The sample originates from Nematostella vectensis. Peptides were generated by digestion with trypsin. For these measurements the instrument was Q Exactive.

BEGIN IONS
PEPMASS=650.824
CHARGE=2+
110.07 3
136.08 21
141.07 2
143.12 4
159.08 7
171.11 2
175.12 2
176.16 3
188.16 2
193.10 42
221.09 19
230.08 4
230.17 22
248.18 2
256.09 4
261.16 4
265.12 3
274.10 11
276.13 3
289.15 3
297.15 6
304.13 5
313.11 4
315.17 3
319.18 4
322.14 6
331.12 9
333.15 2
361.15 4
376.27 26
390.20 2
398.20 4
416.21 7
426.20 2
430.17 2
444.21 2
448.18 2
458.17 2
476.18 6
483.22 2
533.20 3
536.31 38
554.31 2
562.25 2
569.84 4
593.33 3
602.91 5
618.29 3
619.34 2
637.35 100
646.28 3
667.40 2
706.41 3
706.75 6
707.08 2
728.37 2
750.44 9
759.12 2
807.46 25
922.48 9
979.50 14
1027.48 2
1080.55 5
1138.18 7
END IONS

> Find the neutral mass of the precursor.
The neutral mass is 1299.633 Da, from (m/z − 1.00728) × 2.

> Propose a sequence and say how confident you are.
GYTGDGITC[Carbamidomethyl]K[TMT6plex]
Confidence in the match: high

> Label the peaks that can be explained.
y(1) +K[TMT6plex] 376.27
y(2) +C[Carbamidomethyl] 536.31
y(3) +T 637.35
y(4) +I 750.44
y(5) +G 807.46
y(6) +D 922.48
y(7) +G 979.50
y(8) +T 1080.55
b(2) +GY 221.09
b(3) +T 322.14
y(3)-H2O 619.34
b(3)-H2O 304.13
b(4)-H2O 361.15
b(5)-H2O 476.18
b(6)-H2O 533.20
b(7)-H2O 646.28
a(2) 193.10
int TG-H2O 141.07
int GI-CO 143.12
int TG 159.08
int GI 171.11
int GDG 230.08
int TGD-H2O 256.09
int YT 265.12
int TGD 274.10
int TGDG 331.12
imm(Y) 136.08
intact tag 230.17

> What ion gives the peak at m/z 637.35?
The peak at m/z 637.35 is the ion y(3), which here means the last 3 residues (TCK), charge 1+.